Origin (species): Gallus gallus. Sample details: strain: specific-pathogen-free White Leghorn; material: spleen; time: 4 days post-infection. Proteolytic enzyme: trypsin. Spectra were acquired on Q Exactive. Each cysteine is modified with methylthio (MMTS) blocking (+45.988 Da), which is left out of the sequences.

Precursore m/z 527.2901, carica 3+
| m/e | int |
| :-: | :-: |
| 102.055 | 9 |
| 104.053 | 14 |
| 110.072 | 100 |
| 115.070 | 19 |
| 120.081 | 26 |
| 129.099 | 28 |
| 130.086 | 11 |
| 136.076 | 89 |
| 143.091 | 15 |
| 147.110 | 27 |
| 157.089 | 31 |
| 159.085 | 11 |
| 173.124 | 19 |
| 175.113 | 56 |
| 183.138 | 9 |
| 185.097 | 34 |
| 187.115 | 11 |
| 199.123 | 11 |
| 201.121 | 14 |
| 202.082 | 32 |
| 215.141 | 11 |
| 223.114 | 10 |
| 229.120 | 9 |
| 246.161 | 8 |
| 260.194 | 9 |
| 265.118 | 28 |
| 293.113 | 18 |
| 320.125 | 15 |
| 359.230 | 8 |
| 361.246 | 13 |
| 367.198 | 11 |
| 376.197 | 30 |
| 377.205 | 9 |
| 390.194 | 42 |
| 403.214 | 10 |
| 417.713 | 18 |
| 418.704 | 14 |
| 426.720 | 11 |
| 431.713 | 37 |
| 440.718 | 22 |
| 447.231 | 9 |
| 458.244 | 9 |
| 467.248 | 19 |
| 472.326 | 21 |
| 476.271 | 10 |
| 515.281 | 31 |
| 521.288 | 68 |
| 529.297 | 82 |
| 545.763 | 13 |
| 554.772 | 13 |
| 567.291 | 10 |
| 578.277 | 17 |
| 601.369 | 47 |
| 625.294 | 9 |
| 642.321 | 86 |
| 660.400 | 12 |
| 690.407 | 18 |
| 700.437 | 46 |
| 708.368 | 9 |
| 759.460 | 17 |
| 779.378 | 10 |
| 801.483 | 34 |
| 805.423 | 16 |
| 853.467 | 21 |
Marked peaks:
y4: 472.326
y5 +E: 601.369
y6 +V: 700.437
y7 +T: 801.483
b6: 642.321
b7 +H: 779.378
b7²⁺: 390.194
b8²⁺ +T: 440.718
b10²⁺ +VE: 554.772
y2-NH3²⁺: 115.070
b6-NH3: 625.294
b8-H2O²⁺: 431.713
b10-H2O²⁺: 545.763
p-H2O³⁺: 521.288
imm E: 102.055
imm H: 110.072
Match: RLEAGDHTVELLAR
Estimated confidence: high, 90%
PTMs: none; Theoretical neutral mass: 1578.8478 Da; Precursor error: +0.4 ppm; Intensity explained: 38%; Observed mass: 1578.848 Da; Order not shown by the fragments: R1-D6, L11-R14